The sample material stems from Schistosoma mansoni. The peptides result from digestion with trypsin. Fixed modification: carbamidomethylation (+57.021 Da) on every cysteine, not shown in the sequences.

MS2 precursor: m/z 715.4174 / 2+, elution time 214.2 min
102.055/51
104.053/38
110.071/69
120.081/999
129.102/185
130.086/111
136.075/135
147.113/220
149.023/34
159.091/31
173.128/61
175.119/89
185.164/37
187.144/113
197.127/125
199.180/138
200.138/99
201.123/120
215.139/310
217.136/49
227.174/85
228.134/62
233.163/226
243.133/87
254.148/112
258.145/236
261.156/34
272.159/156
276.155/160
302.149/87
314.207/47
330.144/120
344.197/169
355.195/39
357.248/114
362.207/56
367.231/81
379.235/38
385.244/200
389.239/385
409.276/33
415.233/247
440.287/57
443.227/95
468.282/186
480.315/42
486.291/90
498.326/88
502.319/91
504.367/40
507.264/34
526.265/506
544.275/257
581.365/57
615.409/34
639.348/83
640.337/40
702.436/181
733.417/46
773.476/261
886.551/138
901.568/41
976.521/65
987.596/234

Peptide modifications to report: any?
Yes, namely cyclisation to pyroglutamate on the N-terminus.

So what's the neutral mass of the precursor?
A neutral mass of 1428.820 Da follows from (m/z − 1.00728) × 2.

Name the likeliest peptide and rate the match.
[Gln->pyro-Glu]-QAFITLASLIIEK (99%)

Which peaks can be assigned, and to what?
* 102.055 = immonium E
* 120.081 = immonium F
* 129.102 = y1-H2O
* 130.086 = y1-NH3
* 147.113 = y1
* 173.128 = int(SL-CO)
* 187.144 = int(IT-CO)
* 197.127 = int(IT-H2O)
* 199.180 = int(LI-CO)
* 201.123 = int(SL)
* 215.139 = int(IT)
* 227.174 = int(LI)
* 243.133 = int(IE)
* 254.148 = int(LAS-H2O)
* 258.145 = y2-H2O
* 272.159 = int(LAS)
* 276.155 = y2
* 302.149 = a3
* 314.207 = int(SLI)
* 330.144 = b3
* 344.197 = int(FIT-H2O)
* 362.207 = int(FIT)
* 385.244 = int(LASL)
* 389.239 = y3
* 415.233 = a4
* 443.227 = b4
* 502.319 = y4
* 526.265 = b5-H2O
* 544.275 = b5
* 615.409 = y5
* 639.348 = b6-H2O
* 640.337 = b6-NH3
* 702.436 = y6
* 773.476 = y7
* 886.551 = y8
* 987.596 = y9

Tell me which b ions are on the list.
b3, b4 and b5.

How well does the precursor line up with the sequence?
By calculation the m/z is 715.4187, which means an error of -1.8 ppm.